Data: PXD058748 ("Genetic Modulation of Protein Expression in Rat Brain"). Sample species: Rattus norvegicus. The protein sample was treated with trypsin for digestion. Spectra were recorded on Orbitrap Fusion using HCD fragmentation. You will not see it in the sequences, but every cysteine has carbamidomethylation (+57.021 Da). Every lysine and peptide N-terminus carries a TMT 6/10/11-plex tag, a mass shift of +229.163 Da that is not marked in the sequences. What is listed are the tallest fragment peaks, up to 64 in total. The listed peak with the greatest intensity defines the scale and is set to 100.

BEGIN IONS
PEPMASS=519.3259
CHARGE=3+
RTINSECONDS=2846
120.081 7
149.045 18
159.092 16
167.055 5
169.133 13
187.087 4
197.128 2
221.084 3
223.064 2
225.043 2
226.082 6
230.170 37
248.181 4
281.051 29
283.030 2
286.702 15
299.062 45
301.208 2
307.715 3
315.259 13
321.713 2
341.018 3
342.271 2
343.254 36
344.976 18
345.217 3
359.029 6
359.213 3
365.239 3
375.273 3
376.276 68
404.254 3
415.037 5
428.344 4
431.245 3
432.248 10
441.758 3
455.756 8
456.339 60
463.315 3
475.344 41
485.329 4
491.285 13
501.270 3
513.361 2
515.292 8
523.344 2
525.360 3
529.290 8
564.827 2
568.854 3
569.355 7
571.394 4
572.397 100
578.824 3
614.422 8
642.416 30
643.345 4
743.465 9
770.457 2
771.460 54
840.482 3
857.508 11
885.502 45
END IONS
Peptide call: ILWENVPVK
Certainty: 99%
Also possible: -
Modified residues: only the fixed ones
Calculated monoisotopic mass: 1554.9539 Da
Error: +1.2 ppm
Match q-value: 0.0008
Protein match: Galactocerebrosidase (Galc, G3V6H1)
Protein positions: 658-666
Species: Rattus norvegicus
Assigned peaks: immonium W = 159.092, internal VP-CO = 169.133, internal VP = 197.128, intact tag = 230.170, y3^2+ = 286.702, a1 = 315.259, b1 = 343.254, y1 = 376.276, a2 = 428.344, b2 = 456.339, y2 = 475.344, y3 = 572.397, a3 = 614.422, b3 = 642.416, a4 = 743.465, b4 = 771.460, a5 = 857.508, b5 = 885.502